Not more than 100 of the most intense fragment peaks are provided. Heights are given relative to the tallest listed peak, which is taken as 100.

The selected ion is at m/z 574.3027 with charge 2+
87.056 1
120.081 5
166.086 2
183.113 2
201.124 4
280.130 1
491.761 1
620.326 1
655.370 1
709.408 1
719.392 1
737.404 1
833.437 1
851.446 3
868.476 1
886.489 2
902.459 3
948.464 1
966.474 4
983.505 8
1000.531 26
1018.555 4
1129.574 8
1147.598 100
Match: EVNRRVNNF - 0.90
Elemental formula: C48H78N18O15 | Mass error: +1.3 ppm | Matched intensity: 70% | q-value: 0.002 | Protein match: Long-chain-fatty-acid--CoA ligase 4 (ACSL4, O60488) | Observed mass: 1146.591 Da
Assigned peaks:
  166.09 y1 +F
  280.13 y2 +N
  1018.56 y8
  655.37 b5
  868.48 b7 +VN
  491.76 b8^2 +N
  902.46 y7-NH3
  737.40 b6-NH3
  851.45 b7-NH3
  201.12 a2
  1147.60 p
  87.06 immonium N
  120.08 immonium F

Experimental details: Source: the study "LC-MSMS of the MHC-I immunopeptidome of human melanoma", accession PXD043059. Species of origin: Homo sapiens. The samples were not digested with a protease. The spectra were recorded on orbitrap.